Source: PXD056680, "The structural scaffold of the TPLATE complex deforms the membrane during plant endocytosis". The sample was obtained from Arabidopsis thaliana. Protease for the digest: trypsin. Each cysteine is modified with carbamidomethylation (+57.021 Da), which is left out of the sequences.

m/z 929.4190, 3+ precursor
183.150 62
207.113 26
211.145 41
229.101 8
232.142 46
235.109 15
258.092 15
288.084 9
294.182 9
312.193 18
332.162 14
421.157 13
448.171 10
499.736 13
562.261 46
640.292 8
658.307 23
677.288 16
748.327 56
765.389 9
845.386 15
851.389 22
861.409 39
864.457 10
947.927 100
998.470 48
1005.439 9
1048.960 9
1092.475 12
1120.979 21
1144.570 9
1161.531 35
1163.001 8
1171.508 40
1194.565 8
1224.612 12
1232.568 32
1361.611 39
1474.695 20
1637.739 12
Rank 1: AYPLTGSSDPCYIEAYHLADTNDGR (confidence 99%)
Modified residues: only the fixed ones
Formula: C120H176N32O43S
Theoretical neutral mass: 2785.2290 Da
Precursor mass error: +2.2 ppm
Matched intensity: 86%
Cleavages seen: 18 of 24
Precursor neutral mass: 2785.235 Da
Cleavage: one end was not made by the enzyme
Stretches of unproven order: A1-Y2, P10-Y12, T21-D23, G24-R25
Labelled peaks: [(947.93, "y16²⁺"), (183.15, "int. PL-CO"), (748.33, "y7"), (998.47, "y9"), (232.14, "y2"), (562.26, "y5"), (211.15, "int. PL"), (1171.51, "y21²⁺"), (1361.61, "y12"), (861.41, "y8"), (1161.53, "y10"), (1232.57, "y11"), (207.11, "a2"), (851.39, "y23³⁺"), (1120.98, "y20²⁺"), (1474.70, "y13"), (312.19, "int. PLT"), (677.29, "y6"), (235.11, "b2"), (258.09, "int. PC"), (332.16, "b3"), (421.16, "int. PCY"), (499.74, "y9²⁺"), (1092.48, "y19²⁺"), (1005.44, "y17²⁺"), (294.18, "int. PLT-H2O"), (1048.96, "y18²⁺"), (1163.00, "y21-NH3²⁺")]